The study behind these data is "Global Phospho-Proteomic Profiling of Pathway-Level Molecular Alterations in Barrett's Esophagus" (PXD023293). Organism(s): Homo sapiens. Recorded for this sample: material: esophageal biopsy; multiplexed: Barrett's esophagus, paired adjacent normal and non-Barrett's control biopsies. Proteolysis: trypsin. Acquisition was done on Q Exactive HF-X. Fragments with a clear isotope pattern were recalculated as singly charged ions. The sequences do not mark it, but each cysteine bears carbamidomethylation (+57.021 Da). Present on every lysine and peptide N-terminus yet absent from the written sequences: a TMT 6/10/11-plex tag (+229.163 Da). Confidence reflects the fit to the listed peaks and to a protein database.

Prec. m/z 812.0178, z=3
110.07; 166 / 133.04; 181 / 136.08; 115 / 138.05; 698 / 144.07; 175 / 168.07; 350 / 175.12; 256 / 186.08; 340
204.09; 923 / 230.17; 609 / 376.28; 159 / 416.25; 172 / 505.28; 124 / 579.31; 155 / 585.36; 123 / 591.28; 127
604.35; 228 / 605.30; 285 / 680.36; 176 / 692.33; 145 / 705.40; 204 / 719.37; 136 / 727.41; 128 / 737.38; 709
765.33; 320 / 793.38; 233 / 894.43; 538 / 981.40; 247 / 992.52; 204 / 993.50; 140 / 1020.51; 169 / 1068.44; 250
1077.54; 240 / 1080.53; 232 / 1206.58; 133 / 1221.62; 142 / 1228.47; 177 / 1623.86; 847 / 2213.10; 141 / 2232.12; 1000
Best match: WYTGPWGECSSECGSGTQR - secure
Intensity explained: 39%
Protein: ADAMTS-like protein 4 (ADAMTSL4, Q6UY14)
Position in protein: 914-932
Organism: Homo sapiens
Ion assignments:
737.38 b(4)
230.17 whole tag
765.33 y(7)
605.30 y(6)
175.12 y(1)
1068.44 y(10)
981.40 y(9)
1077.54 b(7)
992.52 a(6)
133.04 Imm-C(cam)
1228.47 y(11)
680.36 b(3)
416.25 b(1)
1020.51 b(6)
579.31 b(2)
719.37 b(4)-H2O
1206.58 b(8)
136.08 Imm-Y